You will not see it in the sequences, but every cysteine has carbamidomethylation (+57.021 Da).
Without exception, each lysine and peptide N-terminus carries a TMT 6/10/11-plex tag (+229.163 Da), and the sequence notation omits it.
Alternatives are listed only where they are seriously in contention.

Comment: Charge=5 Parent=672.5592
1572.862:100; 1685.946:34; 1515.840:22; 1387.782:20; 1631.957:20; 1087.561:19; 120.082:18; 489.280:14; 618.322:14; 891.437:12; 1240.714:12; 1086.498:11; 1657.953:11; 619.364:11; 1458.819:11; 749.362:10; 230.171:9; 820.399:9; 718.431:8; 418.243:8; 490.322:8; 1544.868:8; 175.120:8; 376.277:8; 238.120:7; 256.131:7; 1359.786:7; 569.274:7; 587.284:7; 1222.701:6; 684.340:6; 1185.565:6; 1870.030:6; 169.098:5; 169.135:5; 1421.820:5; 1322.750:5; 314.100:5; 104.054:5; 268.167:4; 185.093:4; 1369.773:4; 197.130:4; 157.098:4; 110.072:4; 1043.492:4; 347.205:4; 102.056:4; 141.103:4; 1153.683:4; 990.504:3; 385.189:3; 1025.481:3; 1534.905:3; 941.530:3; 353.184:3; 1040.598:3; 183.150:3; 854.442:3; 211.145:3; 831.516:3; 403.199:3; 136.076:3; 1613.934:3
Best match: VTERPEVISFAGGLPSPASFPVAAMEAATAR
How sure: 99%
Modifications: only the fixed ones
Molecular formula: C147[13C]4H241N38[15N]O45S
Calculated monoisotopic mass: 3357.7594 Da
Precursor mass error: +0.1 ppm
Ions assigned: {"175.120": "y1", "347.205": "y3", "418.243": "y4", "489.280": "y5", "618.322": "y6", "749.362": "y7", "820.399": "y8", "891.437": "y9", "990.504": "y10", "1087.561": "y11", "941.530": "b6", "1040.598": "b7", "1153.683": "b8", "1240.714": "b9", "1387.782": "b10", "1458.819": "b11", "1515.840": "b12", "1572.862": "b13", "1685.946": "b14", "1870.030": "b16", "1222.701": "b9-H2O", "1369.773": "b10-H2O", "1359.786": "a10", "1544.868": "a13", "1657.953": "a14", "141.103": "PA-CO internal", "157.098": "PS-CO internal", "169.098": "PA internal", "169.135": "PV-CO internal", "183.150": "LP-CO internal", "185.093": "PS internal", "197.130": "PV internal", "211.145": "LP internal", "238.120": "SPA-H2O internal", "256.131": "SPA internal", "268.167": "GLP internal", "353.184": "PSPA internal", "403.199": "PASF internal", "587.284": "PSPASF internal", "102.056": "immonium E", "104.054": "immonium M", "120.082": "immonium F", "230.171": "intact tag"}

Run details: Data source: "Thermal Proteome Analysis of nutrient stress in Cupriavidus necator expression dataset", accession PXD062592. Source organism: Cupriavidus necator H16. The sample: strain: H16; material: cells. The protease here was trypsin. Analysis was carried out on Q Exactive. The peak lists were processed by MaxQuant, which moves fragments of known charge to their 1+ m/z.